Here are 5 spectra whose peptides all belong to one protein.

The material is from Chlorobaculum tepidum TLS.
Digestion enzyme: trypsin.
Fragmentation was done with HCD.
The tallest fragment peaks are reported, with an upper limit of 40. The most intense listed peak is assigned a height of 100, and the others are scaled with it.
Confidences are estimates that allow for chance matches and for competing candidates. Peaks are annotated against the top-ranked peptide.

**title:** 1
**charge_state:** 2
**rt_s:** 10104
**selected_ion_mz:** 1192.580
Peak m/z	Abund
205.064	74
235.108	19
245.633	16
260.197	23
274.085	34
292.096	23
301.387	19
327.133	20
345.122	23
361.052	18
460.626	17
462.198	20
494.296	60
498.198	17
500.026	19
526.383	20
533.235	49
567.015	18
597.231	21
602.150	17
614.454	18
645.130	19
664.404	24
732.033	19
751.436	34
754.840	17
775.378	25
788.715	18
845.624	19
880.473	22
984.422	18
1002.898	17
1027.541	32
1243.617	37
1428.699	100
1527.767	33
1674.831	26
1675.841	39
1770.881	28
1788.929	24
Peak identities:
y2: 260.197
y4: 494.296
y6: 664.404
y7: 751.436
y8: 880.473
y9: 1027.541
y11: 1243.617
y13: 1428.699
y14: 1527.767
y15: 1674.831
b2: 205.064
b3: 292.096
b6: 597.231
y16-NH3: 1770.881
b3-H2O: 274.085
b4-H2O: 345.122
b5-CH4SO: 462.198
b6-CH4SO: 533.235
int(AY): 235.108
y15 13C: 1675.841
Rank 1: M[+15.9949]GSAYALFVGQSEFESGIYALK
ID confidence: confident

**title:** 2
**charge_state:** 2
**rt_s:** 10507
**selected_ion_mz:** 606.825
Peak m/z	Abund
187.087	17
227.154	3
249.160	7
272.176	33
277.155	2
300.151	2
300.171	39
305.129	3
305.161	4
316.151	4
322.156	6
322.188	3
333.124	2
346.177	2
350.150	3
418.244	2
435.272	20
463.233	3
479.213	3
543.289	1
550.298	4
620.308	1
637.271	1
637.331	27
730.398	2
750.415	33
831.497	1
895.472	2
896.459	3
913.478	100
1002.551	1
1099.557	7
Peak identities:
y2: 322.188
y3: 435.272
y4: 550.298
y5: 637.331
y6: 750.415
y7: 913.478
y8: 1099.557
b2: 300.171
b3: 463.233
y2-NH3: 305.161
y3-NH3: 418.244
y5-NH3: 620.308
y7-H2O: 895.472
y7-NH3: 896.459
a2: 272.176
int(YI-CO): 249.160
int(YI): 277.155
int(ISD): 316.151
int(WY-CO): 322.156
int(WY): 350.150
int(YISD): 479.213
Rank 1: LWYISDLFR
ID confidence: confident

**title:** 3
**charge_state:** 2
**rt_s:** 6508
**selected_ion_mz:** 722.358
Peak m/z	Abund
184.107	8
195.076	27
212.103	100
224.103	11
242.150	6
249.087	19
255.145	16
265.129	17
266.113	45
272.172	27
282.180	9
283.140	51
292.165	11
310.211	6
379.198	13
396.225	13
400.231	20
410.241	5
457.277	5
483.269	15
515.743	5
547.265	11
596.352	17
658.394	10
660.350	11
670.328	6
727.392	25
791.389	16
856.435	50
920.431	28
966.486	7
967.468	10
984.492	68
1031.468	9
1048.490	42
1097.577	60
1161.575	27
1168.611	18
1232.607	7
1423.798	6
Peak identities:
y2: 272.172
y4: 400.231
y5: 547.265
y6: 660.350
y7: 791.389
y8: 920.431
y9: 1048.490
y10: 1161.575
y11: 1232.607
b2: 212.103
b3: 283.140
b4: 396.225
y5-CH4SO: 483.269
y6-CH4SO: 596.352
y7-CH4SO: 727.392
y8-CH4SO: 856.435
y9-CH4SO: 984.492
y9-NH3: 1031.468
y9-H2O^2+: 515.743
y10-CH4SO: 1097.577
y11-CH4SO: 1168.611
b2-NH3: 195.076
b3-H2O: 265.129
b3-NH3: 266.113
b4-NH3: 379.198
a2: 184.107
a3: 255.145
int(LQ): 242.150
int(PAL): 282.180
int(PALQ): 410.241
Rank 1: NPALQEMIM[+15.9949]GAPR
ID confidence: confident

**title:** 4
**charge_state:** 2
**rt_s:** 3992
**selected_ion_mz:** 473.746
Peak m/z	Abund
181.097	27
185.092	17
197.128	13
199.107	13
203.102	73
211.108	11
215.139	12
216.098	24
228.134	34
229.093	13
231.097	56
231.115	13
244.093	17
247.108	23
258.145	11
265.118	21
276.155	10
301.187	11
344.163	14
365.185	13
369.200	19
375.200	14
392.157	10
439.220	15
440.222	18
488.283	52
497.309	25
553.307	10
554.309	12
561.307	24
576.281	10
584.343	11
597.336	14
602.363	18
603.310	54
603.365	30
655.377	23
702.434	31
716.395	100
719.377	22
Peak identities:
y3: 375.200
y4: 488.283
y5: 603.310
y6: 716.395
b2: 231.097
a2: 203.102
Rank 1: TEIDLAER
ID confidence: confident

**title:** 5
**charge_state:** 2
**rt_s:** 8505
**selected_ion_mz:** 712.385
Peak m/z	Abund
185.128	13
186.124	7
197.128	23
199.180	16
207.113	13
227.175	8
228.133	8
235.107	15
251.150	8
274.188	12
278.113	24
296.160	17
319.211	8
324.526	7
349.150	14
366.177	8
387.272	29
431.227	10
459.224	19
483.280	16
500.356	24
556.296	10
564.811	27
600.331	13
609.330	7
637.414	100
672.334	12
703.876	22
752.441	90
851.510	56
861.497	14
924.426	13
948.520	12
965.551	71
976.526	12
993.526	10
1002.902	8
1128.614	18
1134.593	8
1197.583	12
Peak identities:
y2: 274.188
y3: 387.272
y4: 500.356
y5: 637.414
y6: 752.441
y7: 851.510
y8: 965.551
y8^2+: 483.280
y9: 1128.614
y9^2+: 564.811
y10^2+: 600.331
b3: 296.160
b4: 459.224
b6: 672.334
b8: 924.426
y8-NH3: 948.520
y9-NH3^2+: 556.296
b2-H2O: 207.113
a2: 197.128
a4: 431.227
precursor-NH3^2+: 703.876
int(IA): 185.128
int(LL-CO): 199.180
int(LL): 227.175
int(AY): 235.107
int(HL): 251.150
int(YN): 278.113
int(AYN): 349.150
int(DHL): 366.177
Rank 1: [-17.0265]-QIAYNVDHLLVR
ID confidence: confident

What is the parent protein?
Histidine--tRNA ligase (hisS, Q8KFT6).

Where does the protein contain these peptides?
LWYISDLFR (106-114), NPALQEMIMGAPR (212-224), QIAYNVDHLLVR (248-259), TEIDLAER (360-367), MGSAYALFVGQSEFESGIYALK (379-400).

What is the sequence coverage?
64/430 residues (15%).